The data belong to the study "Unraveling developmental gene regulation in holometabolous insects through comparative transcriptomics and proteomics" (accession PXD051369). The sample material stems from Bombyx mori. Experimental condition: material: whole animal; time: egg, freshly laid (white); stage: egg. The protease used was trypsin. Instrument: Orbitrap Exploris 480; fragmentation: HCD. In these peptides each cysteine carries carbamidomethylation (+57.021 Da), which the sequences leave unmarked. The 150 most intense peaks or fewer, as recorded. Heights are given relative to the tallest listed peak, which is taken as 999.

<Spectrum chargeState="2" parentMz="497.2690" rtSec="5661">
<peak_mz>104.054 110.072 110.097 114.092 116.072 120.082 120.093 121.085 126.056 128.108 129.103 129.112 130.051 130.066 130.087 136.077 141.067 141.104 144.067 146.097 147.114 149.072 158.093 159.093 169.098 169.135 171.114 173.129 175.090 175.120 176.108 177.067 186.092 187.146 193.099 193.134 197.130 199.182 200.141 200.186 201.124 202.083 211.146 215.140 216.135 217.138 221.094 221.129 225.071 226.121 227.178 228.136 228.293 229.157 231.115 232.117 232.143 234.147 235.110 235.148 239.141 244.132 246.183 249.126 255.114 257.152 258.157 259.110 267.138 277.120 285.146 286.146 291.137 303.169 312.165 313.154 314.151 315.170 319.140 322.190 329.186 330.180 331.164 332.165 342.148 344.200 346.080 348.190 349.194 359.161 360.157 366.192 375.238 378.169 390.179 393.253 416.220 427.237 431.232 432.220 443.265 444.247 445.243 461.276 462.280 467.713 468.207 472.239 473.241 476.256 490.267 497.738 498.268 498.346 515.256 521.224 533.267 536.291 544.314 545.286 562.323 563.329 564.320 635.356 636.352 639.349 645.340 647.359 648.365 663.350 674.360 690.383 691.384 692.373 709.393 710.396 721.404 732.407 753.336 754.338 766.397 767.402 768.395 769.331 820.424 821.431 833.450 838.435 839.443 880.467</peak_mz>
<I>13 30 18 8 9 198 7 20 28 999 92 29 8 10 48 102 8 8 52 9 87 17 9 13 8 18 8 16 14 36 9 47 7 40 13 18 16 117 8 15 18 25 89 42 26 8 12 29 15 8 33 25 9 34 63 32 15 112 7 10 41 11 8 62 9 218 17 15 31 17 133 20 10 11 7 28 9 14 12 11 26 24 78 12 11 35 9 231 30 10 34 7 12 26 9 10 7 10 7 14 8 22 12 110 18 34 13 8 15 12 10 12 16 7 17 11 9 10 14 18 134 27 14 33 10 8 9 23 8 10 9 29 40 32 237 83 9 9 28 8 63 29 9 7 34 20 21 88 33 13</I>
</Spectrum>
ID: [Acetyl]-LEFTINSK - 0.85
Formula: C45H72N10O15
Calculated mass: 992.5179 Da
Mass error: +5.6 ppm
Share of listed intensity explained: 68%
Backbone bonds with an ion: 7 of 7
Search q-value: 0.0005
Observed mass: 992.523 Da
Fragment assignments: 128.108 [a1]; 709.393 [y6]; 348.190 [y3]; 257.152 [a2]; 120.082 [Imm-F]; 562.323 [y5]; 285.146 [b2]; 234.147 [y2]; 461.276 [y4]; 129.103 [y1-H2O]; 838.435 [y7]; 147.114 [y1]; 710.396 [y6 iso1]; 331.164 [y3-NH3]; 231.115 [internal FT-H2O]; 249.126 [internal FT]; 130.087 [y1-NH3]; 215.140 [internal TI]; 691.384 [y6-H2O]; 187.146 [internal TI-CO]; 820.424 [y7-H2O]; 360.157 [internal EFT-H2O]; 839.443 [y7 iso1]; 692.373 [y6-NH3]; 267.138 [b2-H2O]; 349.194 [y3 iso1]; 129.112 [a1 iso1]; 221.129 [internal FT-CO]; 563.329 [y5 iso1]; 216.135 [y2-H2O]; 378.169 [internal EFT]; 329.186 [internal TIN]; 228.136 [internal IN]; 202.083 [internal NS]; 330.180 [y3-H2O]; 444.247 [y4-NH3]; 121.085 [Imm-F iso1]; 821.431 [y7-H2O iso1]; 462.280 [y4 iso1]; 258.157 [a2 iso1]; 515.256 [b4-H2O]; 277.120 [internal EF]; 197.130 [internal TI-H2O]; 259.110 [internal EF-H2O]; 315.170 [internal INS]; 432.220 [b3]; 544.314 [y5-H2O]; 332.165 [y3-NH3 iso1]; 476.256 [internal FTIN]; 235.148 [y2 iso1]; 533.267 [b4]; 217.138 [y2-H2O iso1]; 443.265 [y4-H2O]; 200.141 [internal IN-CO]; 416.220 [internal TINS]